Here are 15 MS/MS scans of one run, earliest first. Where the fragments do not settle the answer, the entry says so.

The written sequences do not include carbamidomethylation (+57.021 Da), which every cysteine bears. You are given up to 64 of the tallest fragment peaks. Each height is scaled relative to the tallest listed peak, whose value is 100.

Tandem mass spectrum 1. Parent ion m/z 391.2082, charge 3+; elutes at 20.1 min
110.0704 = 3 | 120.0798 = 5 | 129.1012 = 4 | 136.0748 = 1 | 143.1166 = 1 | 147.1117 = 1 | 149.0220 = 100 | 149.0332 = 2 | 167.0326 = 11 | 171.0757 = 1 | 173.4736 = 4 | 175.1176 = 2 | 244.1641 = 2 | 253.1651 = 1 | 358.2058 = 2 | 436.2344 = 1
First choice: unknown
Precursor neutral mass: 1170.603 Da

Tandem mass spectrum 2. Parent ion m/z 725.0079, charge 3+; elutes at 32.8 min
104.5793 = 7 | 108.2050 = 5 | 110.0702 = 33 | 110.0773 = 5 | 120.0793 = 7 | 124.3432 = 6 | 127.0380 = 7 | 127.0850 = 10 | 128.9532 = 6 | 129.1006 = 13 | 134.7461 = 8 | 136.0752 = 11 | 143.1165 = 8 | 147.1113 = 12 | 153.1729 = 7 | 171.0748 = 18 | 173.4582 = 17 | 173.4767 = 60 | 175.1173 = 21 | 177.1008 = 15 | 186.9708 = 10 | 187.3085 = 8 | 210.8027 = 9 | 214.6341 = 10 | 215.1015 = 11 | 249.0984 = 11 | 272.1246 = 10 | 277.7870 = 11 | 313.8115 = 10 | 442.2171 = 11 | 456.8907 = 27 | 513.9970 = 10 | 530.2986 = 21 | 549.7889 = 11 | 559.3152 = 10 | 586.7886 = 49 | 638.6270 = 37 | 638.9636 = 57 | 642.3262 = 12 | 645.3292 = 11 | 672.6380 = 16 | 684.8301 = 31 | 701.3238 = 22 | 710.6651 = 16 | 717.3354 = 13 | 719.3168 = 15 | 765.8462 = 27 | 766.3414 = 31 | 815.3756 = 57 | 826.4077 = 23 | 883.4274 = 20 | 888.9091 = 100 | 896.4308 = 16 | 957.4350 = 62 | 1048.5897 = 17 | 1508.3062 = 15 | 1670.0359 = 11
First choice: no reliable match
Precursor neutral mass: 2172.002 Da

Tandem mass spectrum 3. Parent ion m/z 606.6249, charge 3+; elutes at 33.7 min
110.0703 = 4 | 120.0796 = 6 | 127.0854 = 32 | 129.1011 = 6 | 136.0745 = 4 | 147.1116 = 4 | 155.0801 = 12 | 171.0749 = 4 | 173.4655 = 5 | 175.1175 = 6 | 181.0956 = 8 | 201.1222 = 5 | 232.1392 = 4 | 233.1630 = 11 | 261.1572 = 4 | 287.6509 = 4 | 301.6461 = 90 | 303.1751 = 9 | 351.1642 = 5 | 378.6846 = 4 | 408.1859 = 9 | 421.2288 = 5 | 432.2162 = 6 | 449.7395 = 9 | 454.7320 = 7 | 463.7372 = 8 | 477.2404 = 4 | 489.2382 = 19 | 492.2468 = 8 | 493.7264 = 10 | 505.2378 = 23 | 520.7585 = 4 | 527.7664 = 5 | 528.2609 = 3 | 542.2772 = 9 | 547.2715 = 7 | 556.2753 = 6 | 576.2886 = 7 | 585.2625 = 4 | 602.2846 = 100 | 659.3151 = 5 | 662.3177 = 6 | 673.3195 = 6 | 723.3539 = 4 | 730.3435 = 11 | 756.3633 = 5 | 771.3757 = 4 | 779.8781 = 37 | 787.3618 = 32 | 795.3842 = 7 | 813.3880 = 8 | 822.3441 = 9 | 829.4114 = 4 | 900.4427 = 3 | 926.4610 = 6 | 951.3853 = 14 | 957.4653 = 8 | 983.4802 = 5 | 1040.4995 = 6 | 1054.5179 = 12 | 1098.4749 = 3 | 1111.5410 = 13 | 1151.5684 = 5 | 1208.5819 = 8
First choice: no confident match
Precursor neutral mass: 1816.853 Da

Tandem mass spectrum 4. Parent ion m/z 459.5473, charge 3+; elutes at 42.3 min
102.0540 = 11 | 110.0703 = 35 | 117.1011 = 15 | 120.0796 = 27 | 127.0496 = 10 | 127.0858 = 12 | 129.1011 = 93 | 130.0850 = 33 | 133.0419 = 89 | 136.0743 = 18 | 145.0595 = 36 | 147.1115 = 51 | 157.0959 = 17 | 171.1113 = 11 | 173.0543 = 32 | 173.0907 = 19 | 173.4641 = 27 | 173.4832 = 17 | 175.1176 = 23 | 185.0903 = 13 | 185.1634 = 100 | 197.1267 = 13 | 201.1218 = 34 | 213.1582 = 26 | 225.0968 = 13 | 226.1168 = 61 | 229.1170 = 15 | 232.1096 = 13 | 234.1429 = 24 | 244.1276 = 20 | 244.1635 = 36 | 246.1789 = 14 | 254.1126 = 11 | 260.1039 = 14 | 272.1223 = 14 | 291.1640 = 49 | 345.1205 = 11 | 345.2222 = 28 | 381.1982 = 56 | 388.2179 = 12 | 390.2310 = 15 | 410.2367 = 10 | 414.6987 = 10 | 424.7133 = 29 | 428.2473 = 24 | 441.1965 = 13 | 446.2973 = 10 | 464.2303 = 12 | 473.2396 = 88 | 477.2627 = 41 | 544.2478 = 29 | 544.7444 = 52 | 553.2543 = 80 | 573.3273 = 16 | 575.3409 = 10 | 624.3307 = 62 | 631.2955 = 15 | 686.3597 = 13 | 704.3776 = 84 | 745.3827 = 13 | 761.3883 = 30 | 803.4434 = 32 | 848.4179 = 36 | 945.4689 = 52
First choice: no reliable match
Precursor neutral mass: 1375.620 Da

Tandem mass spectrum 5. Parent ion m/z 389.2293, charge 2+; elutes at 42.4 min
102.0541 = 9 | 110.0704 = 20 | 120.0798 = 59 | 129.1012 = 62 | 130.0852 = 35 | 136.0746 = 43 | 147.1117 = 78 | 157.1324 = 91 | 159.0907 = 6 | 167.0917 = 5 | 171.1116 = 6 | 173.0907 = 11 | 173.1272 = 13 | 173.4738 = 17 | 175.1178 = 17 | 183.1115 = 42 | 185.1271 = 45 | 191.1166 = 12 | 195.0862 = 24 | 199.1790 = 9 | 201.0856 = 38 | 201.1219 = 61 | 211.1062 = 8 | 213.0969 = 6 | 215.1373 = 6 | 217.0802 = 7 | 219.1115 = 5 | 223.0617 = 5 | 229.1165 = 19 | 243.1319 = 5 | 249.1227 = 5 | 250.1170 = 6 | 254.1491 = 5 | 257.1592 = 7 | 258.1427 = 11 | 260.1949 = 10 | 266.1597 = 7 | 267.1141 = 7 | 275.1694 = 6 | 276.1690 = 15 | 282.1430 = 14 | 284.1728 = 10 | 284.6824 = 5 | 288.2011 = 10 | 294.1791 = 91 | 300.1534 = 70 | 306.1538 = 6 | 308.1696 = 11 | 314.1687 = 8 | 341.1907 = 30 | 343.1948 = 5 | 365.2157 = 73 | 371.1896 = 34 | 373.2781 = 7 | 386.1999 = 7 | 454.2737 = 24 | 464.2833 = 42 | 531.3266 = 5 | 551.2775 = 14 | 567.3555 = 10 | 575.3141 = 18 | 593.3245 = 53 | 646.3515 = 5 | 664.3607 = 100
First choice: LAEVAFK, favoured, 80%; else IAEVAFK, outside chance, 15%
I/L variants: identical fragment masses.
Precursor neutral mass: 776.444 Da
Annotation, taking the likeliest candidate: 102.0541 [immonium E]; 120.0798 [immonium F]; 129.1012 [y1-H2O+]; 130.0852 [y1-NH3+]; 147.1117 [y1+]; 157.1324 [a2+]; 171.1116 [VA internal]; 173.0907 [AE-CO internal]; 185.1271 [b2+]; 191.1166 [AF-CO internal]; 201.0856 [AE internal]; 201.1219 [EV-CO internal]; 211.1062 [EV-H2O internal]; 219.1115 [AF internal]; 229.1165 [EV internal]; 276.1690 [y2-H2O+]; 282.1430 [AEV-H2O internal]; 294.1791 [y2+]; 300.1534 [AEV internal]; 314.1687 [b3+]; 365.2157 [y3+]; 371.1896 [AEVA internal]; 464.2833 [y4+]; 575.3141 [y5-H2O+]; 593.3245 [y5+]; 646.3515 [y6-H2O+]; 664.3607 [y6+]

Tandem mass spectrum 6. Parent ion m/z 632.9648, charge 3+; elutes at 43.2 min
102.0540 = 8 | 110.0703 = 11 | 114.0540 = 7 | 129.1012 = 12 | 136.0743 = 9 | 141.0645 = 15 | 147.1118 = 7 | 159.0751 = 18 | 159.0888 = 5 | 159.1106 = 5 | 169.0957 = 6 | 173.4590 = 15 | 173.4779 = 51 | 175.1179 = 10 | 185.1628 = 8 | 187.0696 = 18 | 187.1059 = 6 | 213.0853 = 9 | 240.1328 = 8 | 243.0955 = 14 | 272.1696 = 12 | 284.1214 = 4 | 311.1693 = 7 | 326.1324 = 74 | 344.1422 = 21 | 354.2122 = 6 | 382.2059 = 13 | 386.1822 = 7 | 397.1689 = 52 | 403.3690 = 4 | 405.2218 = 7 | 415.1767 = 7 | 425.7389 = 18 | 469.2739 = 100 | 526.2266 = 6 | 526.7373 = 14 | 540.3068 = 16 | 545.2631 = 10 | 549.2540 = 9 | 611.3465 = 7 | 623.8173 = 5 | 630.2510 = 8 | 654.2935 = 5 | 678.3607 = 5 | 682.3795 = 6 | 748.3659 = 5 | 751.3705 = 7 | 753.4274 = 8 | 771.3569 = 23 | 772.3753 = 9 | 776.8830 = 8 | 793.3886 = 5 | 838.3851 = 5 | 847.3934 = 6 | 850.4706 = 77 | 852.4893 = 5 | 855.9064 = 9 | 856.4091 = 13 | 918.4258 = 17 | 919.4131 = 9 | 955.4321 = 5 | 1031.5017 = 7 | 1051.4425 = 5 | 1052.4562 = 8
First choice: GEGGTVNNHIFPEGSEPR, probable, 90%
Precursor neutral mass: 1895.873 Da
Order taken from the database: G1-E2, G3-T5, V6-H9, P12-E13, G14-E16
Annotation: 102.0540 [immonium E]; 110.0703 [immonium H]; 159.0751 [a2+]; 175.1179 [y1+]; 187.0696 [b2+]; 272.1696 [y2+]; 386.1822 [y7++]; 545.2631 [y5+]; 748.3659 [y13++]; 771.3569 [y7+]; 847.3934 [y16-NH3++]; 855.9064 [y16++]; 856.4091 [y16++ isotope]; 918.4258 [y8+]; 1031.5017 [y9+]

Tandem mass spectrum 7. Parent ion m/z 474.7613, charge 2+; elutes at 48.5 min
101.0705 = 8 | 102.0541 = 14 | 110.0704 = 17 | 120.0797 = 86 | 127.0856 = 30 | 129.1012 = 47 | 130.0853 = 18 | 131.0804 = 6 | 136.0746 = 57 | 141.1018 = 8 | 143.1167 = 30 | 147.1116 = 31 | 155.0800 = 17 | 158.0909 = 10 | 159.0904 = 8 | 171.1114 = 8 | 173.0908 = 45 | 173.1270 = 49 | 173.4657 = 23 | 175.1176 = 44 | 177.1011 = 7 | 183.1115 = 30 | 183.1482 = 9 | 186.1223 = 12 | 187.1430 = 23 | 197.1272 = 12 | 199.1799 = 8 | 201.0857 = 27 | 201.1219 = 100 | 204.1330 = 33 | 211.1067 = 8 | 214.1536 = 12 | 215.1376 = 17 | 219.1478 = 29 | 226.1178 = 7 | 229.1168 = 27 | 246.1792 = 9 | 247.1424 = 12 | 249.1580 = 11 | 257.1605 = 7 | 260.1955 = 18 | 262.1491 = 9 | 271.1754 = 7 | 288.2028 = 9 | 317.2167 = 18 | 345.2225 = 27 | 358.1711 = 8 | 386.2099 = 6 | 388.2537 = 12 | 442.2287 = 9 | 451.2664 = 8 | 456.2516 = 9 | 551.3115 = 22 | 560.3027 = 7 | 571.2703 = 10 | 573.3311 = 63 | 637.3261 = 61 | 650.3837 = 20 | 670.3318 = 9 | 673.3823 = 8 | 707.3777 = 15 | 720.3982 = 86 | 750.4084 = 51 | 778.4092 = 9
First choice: EVFVEAVR, uncertain, 60%
Precursor neutral mass: 947.508 Da
Annotation: 102.0541 [a1+]; 120.0797 [immonium F]; 158.0909 [y1-NH3+]; 175.1176 [y1+]; 201.1219 [a2+]; 211.1067 [b2-H2O+]; 229.1168 [b2+]; 257.1605 [y2-NH3+]; 345.2225 [y3+]; 358.1711 [b3-H2O+]; 456.2516 [y4-H2O+]; 573.3311 [y5+]; 720.3982 [y6+]

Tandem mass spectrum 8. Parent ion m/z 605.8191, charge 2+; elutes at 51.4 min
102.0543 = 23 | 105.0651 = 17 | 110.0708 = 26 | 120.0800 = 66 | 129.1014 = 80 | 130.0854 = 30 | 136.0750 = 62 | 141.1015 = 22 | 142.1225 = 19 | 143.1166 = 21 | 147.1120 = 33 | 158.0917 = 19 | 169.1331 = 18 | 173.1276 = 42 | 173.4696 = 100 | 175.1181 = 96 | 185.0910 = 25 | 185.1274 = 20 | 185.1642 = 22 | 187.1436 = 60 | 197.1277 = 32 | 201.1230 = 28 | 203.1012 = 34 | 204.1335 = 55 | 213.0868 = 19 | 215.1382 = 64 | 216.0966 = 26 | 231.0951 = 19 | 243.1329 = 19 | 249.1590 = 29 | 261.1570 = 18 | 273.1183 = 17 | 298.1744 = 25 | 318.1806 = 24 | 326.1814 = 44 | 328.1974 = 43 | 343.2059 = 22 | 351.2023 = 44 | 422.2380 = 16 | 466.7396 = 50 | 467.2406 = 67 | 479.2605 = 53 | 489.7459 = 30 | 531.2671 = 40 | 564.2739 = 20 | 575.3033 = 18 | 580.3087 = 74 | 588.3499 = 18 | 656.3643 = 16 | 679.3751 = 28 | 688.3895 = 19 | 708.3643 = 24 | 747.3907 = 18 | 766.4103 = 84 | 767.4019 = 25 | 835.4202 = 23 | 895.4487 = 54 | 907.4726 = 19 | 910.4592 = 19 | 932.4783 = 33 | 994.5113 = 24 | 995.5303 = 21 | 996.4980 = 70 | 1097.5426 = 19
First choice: TLSLTDASQFK, uncertain, 60%
Precursor neutral mass: 1209.624 Da
Annotation: 120.0800 [immonium F]; 129.1014 [y1-H2O+]; 130.0854 [y1-NH3+]; 147.1120 [y1+]; 187.1436 [a2+]; 197.1277 [b2-H2O+]; 215.1382 [b2+]; 422.2380 [y3+]; 489.7459 [y9-H2O++]; 580.3087 [y5+]; 996.4980 [y9+]

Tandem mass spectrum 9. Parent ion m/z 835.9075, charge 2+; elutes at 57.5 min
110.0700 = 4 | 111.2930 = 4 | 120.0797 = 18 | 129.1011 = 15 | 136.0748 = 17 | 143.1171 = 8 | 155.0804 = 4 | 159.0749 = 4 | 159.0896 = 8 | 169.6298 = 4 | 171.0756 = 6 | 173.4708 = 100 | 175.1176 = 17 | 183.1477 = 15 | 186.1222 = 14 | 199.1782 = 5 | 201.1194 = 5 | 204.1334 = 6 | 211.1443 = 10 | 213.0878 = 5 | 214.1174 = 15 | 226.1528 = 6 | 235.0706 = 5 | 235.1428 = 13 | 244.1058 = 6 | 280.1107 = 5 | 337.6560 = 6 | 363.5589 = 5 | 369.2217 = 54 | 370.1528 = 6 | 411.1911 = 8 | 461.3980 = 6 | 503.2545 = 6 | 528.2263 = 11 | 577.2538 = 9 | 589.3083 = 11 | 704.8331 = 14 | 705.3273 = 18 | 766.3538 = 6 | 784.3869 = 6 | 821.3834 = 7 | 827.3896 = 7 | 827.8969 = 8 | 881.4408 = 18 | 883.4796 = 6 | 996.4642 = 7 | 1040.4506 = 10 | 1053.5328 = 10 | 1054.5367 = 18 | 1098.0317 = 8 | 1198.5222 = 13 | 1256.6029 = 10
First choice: VYPLSDDPNVSDPPR, probable, 95%
Protein: Myoferlin isoform X2 (ROHU_023931, A0A498MQ20)
Precursor neutral mass: 1669.800 Da
Order taken from the database: V1-Y2, P3-L4, S5-D6, N9-D12
Annotation: 136.0748 [immonium Y]; 175.1176 [y1+]; 235.1428 [a2+]; 369.2217 [y3+]; 528.2263 [PLSDD internal]; 704.8331 [y13++]; 784.3869 [y7+]; 827.3896 [precursor-NH3++]; 827.8969 [precursor-NH3++ isotope]; 881.4408 [y8+]; 996.4642 [y9+]; 1198.5222 [y11+]

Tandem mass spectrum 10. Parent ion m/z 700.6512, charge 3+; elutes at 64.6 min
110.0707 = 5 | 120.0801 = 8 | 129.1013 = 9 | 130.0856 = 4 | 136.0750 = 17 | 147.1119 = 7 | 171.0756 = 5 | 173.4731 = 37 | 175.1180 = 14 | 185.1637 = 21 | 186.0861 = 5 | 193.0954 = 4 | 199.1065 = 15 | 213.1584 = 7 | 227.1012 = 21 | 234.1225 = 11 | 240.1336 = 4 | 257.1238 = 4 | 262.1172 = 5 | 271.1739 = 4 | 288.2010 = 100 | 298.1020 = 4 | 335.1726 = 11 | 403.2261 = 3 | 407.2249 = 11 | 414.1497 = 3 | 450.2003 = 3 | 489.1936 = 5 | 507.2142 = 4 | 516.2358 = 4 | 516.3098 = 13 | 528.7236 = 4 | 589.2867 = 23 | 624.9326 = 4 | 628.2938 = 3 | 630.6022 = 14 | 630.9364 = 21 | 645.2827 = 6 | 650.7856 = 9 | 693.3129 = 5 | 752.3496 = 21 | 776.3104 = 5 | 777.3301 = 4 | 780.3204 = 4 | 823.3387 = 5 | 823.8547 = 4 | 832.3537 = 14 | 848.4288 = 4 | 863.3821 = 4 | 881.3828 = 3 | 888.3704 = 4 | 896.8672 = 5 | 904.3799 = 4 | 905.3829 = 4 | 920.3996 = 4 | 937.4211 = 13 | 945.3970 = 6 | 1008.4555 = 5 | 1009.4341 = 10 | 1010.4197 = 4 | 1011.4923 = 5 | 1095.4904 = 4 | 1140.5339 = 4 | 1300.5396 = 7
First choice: [Gln->pyro-Glu]-QKFEEMQTSAGQYGEDLR, secure, 99%
Protein: Keratin, type II cytoskeletal 8 (H4Q32_012268, A0ABQ8MPB2)
Precursor neutral mass: 2098.932 Da
Order taken from the database: Q1-K2, F3-E4, M6-Q7, G11-Q12, G14-E15
Annotation: 120.0801 [immonium F]; 136.0750 [immonium Y]; 175.1180 [y1+]; 186.0861 [GQ internal]; 240.1336 [b2+]; 257.1238 [AGQ internal]; 271.1739 [y2-NH3+]; 288.2010 [y2+]; 403.2261 [y3+]; 516.2358 [b4+]; 589.2867 [y5+]; 645.2827 [b5+]; 752.3496 [y6+]; 776.3104 [b14-NH3++]; 863.3821 [y7-NH3+]; 904.3799 [b7+]; 905.3829 [b7+ isotope]; 920.3996 [y8-NH3+]; 937.4211 [y8+]; 1008.4555 [y9+]; 1095.4904 [y10+]

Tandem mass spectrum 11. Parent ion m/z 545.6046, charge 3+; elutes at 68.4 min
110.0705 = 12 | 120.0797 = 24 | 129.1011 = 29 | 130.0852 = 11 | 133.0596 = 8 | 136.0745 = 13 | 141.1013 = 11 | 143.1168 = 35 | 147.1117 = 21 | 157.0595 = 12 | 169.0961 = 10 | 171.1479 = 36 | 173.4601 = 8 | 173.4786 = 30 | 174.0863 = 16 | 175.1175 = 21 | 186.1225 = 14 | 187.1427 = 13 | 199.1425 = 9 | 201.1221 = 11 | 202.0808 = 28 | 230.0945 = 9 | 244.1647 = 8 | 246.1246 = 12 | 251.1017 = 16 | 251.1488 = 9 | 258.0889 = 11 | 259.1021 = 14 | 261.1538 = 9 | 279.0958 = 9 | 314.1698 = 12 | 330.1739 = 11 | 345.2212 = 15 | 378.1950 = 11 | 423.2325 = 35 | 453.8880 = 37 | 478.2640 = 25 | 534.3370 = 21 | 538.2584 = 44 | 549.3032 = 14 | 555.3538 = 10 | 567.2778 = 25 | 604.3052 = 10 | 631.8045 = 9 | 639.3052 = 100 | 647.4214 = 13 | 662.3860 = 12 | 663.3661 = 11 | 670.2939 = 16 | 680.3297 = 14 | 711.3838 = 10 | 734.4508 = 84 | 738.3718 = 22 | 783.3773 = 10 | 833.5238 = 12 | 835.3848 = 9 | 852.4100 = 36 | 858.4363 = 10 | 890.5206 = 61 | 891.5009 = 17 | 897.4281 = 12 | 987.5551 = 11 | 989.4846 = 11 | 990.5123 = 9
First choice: unknown
Precursor neutral mass: 1633.792 Da

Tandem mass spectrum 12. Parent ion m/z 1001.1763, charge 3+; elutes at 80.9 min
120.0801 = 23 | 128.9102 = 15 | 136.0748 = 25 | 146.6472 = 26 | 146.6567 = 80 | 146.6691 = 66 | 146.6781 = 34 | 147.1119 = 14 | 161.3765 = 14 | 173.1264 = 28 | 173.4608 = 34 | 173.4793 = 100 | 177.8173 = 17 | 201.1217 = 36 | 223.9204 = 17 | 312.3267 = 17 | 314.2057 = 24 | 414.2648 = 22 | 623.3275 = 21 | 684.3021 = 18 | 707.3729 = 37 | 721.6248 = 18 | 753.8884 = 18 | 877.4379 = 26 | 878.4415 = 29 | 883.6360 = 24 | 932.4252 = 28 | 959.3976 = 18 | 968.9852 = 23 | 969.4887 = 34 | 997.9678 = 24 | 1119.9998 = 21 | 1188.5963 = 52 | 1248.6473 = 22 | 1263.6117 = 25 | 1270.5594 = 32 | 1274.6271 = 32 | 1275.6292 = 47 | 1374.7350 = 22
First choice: unknown
Precursor neutral mass: 3000.507 Da

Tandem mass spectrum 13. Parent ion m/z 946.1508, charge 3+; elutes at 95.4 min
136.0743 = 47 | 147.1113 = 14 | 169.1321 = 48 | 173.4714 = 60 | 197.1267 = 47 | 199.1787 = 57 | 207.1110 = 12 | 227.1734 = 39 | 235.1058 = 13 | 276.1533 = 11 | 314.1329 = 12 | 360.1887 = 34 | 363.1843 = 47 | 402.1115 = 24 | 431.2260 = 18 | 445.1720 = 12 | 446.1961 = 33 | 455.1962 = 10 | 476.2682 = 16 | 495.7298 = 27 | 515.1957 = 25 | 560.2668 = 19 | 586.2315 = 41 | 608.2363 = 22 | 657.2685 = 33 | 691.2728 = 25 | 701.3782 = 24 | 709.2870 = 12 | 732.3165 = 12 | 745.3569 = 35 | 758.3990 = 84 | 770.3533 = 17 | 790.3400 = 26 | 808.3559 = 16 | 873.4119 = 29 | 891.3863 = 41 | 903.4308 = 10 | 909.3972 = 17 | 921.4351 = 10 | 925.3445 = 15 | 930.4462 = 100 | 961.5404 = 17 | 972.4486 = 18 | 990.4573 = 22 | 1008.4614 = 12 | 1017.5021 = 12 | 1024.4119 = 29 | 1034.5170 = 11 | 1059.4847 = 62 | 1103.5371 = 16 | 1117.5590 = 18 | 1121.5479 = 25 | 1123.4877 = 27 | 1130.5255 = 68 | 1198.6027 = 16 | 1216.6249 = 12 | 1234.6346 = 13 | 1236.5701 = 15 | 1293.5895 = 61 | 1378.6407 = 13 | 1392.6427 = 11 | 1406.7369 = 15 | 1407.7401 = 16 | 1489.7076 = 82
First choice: LLPDTMYTVTVLPVYAEGDGPQLSEK, secure, 99%
Precursor neutral mass: 2835.431 Da
Order taken from the database: P3-V9, T10-V11, G18-D19, P21-Q22
Annotation: 136.0743 [immonium Y]; 147.1113 [y1+]; 169.1321 [PV-CO internal]; 197.1267 [PV internal]; 199.1787 [a2+]; 207.1110 [YA-CO internal]; 227.1734 [b2+]; 235.1058 [YA internal]; 276.1533 [y2+]; 314.1329 [PDT internal]; 360.1887 [PVY internal]; 363.1843 [y3+]; 431.2260 [PVYA internal]; 445.1720 [PDTM internal]; 476.2682 [y4+]; 560.2668 [PVYAE internal]; 608.2363 [PDTMY internal]; 701.3782 [y6+]; 745.3569 [y14++]; 758.3990 [y7+]; 930.4462 [y9+]; 1034.5170 [b9+]; 1059.4847 [y10+]; 1117.5590 [b10-H2O+]; 1130.5255 [y11+]; 1216.6249 [b11-H2O+]; 1234.6346 [b11+]; 1293.5895 [y12+]; 1392.6427 [y13+]; 1489.7076 [y14+]

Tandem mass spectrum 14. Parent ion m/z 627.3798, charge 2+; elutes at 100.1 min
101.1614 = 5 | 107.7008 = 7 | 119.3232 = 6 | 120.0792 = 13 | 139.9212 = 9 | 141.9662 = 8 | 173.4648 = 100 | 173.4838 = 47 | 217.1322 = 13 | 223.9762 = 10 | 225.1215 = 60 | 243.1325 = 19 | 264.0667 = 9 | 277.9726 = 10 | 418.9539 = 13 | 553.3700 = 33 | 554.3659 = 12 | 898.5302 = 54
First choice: [Acetyl]-SILPFTPPIVK, favoured, 70%
Precursor neutral mass: 1252.745 Da
Annotation: 120.0792 [immonium F]; 225.1215 [b2-H2O+]; 243.1325 [b2+]; 553.3700 [y5+]; 898.5302 [y8+]

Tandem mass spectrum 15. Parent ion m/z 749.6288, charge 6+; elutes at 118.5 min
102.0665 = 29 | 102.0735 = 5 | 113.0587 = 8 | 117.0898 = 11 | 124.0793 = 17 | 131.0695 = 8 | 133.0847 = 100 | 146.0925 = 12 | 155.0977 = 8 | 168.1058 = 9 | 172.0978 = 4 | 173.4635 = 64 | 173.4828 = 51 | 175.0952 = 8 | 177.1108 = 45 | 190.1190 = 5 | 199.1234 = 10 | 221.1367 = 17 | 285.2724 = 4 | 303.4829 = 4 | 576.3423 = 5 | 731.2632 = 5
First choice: not identified
Precursor neutral mass: 4491.729 Da

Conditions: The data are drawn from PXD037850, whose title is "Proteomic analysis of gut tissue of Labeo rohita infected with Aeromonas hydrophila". Sample species: Labeo rohita. The sample: material: intestine tissue; treatment: vehicle (PBS injection); time: 48 hours post infection. Protein cleavage by trypsin. Run on Orbitrap Fusion, fragmented with HCD.